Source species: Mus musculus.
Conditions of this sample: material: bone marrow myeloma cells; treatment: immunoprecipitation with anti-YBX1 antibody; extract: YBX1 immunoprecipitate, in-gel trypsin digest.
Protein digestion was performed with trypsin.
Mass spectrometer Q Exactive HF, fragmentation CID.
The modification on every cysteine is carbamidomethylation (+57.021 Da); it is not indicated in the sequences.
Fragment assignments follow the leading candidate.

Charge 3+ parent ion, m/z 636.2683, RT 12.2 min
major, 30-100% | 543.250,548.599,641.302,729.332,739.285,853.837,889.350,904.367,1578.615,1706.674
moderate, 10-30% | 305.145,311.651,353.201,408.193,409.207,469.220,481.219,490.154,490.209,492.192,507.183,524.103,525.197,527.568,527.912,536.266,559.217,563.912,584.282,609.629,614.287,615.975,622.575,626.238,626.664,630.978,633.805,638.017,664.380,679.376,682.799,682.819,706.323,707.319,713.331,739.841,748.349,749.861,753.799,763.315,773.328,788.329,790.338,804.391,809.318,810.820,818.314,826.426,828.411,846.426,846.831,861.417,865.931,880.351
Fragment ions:
- y5, 543.250
- b7-NH3, 614.287
- y6, 729.332
- y12(2+), 739.285
- y14-H2O(2+), 809.318
- y14(2+), 818.314
- y15(2+), 853.837
- y7, 889.350
- y16(2+), 904.367
- y13, 1578.615
- y15, 1706.674
Best candidate: VTAGTSNEEECWN[Deamidated]GHSK 80%
Measured neutral mass: 1905.783 Da